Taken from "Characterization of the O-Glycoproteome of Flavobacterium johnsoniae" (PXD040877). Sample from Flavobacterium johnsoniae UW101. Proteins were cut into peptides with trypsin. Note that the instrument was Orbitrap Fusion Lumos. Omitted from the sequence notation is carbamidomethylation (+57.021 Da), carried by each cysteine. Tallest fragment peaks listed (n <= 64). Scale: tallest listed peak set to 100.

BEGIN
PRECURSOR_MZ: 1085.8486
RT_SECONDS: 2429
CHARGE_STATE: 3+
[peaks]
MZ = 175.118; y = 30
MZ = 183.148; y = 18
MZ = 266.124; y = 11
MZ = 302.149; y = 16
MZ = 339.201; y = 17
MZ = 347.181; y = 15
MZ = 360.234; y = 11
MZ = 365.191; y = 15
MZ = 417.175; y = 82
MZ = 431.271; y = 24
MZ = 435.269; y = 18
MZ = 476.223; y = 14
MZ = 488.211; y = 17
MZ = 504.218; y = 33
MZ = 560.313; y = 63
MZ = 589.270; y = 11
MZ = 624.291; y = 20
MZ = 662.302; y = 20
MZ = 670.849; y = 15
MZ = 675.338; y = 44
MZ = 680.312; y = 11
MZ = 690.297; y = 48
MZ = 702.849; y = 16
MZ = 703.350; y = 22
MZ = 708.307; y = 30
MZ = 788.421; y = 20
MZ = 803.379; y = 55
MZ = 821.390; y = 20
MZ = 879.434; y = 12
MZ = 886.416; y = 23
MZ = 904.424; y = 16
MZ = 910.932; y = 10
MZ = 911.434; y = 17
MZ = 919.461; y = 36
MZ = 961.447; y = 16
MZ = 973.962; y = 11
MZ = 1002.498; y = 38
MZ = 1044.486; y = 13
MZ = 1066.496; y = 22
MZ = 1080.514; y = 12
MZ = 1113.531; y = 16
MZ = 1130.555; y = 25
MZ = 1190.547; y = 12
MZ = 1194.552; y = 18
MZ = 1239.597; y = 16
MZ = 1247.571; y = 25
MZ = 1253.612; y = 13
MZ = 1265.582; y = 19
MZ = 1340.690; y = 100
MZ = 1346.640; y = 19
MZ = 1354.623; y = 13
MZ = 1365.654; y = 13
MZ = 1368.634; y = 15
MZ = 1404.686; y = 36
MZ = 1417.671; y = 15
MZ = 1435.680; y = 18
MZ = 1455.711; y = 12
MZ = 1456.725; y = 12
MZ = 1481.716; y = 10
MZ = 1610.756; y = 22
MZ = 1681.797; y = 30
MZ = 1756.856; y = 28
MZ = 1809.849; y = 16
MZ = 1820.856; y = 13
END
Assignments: 175.118 is y1 +R | 360.234 is y3 +GK | 431.271 is y4 +A | 560.313 is y5 +E | 675.338 is y6 +D | 788.421 is y7 +I | 919.461 is y8 +M | 1066.496 is y9 +M[Oxidation] | 1194.552 is y10 +Q | 1404.686 is y12 +PL | 702.849 is y12++ | 1820.856 is y16 | 910.932 is y16++ | 708.307 is b6 | 821.390 is b7 +I | 1080.514 is b10 +TGT | 1265.582 is b12 +QG | 1435.680 is b14 +VA | 1002.498 is y9-CH4SO | 1130.555 is y10-CH4SO | 589.270 is y10-NH3++ | 1340.690 is y12-CH4SO | 670.849 is y12-CH4SO++ | 1455.711 is y13-CH4SO | 1756.856 is y16-CH4SO | 504.218 is b5-H2O | 690.297 is b6-H2O | 803.379 is b7-H2O | 904.424 is b8-H2O | 961.447 is b9-H2O | 1190.547 is b11-H2O | 1247.571 is b12-H2O | 624.291 is b12-H2O++ | 1346.640 is b13-H2O | 1417.671 is b14-H2O | 680.312 is a6 | 302.149 is PGF internal | 339.201 is PLQ internal | 417.175 is PGFD internal | 703.350 is y12++ 13C | 911.434 is y16++ 13C | 1456.725 is y13-CH4SO 13C
Candidate peptides:
#1 EPASHWITGTQGVAPGFDPLQM[Oxidation]MIDEAGKR: 0.95
Precursor mass error: -7.6 ppm
Share of listed intensity explained: 76%
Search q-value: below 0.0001
Source protein: Glycosyl hydrolase-like 10 domain-containing protein (Fjoh_4809, A5FAG6)
Location: 87-116
Species: Flavobacterium johnsoniae
Precursor neutral mass: 3254.524 Da
Order not fixed by the main ion series: E1-W6, T8-T10, Q11-G12, V13-A14, P15-D18, P19-L20, G28-K29